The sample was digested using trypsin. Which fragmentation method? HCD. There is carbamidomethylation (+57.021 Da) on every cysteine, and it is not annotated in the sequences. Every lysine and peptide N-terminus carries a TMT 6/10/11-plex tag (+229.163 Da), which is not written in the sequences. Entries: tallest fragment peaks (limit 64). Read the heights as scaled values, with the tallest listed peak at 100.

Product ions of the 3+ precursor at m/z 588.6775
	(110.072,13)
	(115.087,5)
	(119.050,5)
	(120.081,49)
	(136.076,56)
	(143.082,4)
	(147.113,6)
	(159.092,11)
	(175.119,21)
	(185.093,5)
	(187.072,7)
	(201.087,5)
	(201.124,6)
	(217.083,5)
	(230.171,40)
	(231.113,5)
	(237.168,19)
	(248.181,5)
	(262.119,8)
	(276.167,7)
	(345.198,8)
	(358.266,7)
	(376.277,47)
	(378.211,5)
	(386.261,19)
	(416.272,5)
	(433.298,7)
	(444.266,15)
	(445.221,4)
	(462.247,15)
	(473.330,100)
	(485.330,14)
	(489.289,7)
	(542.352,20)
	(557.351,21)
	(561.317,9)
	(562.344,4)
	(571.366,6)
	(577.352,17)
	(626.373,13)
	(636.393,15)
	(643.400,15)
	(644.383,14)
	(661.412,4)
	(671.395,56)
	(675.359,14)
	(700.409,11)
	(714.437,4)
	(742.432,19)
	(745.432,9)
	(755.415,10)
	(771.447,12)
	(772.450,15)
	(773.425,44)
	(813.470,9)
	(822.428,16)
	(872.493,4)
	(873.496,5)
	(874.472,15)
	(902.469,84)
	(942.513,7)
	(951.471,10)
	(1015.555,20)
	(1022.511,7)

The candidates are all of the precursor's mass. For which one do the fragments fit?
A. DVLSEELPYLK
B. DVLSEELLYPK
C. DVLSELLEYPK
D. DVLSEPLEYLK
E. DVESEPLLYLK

B, peptide DVLSEELLYPK. b and y ions matched to peaks: 8 for A, 11 for B, 9 for C, 6 for D and 3 for E.

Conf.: 99%
Fragment annotation:
* 136.08 = Imm-Y
* 201.12 = internal LS
* 217.08 = internal SE
* 230.17 = whole tag
* 237.17 = y2 2+
* 345.20 = b1
* 358.27 = y1-H2O
* 376.28 = y1
* 416.27 = a2
* 444.27 = b2
* 473.33 = y2
* 557.35 = b3
* 626.37 = b4-H2O
* 636.39 = y3
* 644.38 = b4
* 745.43 = a5
* 755.42 = b5-H2O
* 773.43 = b5
* 874.47 = a6
* 902.47 = b6
* 1015.56 = b7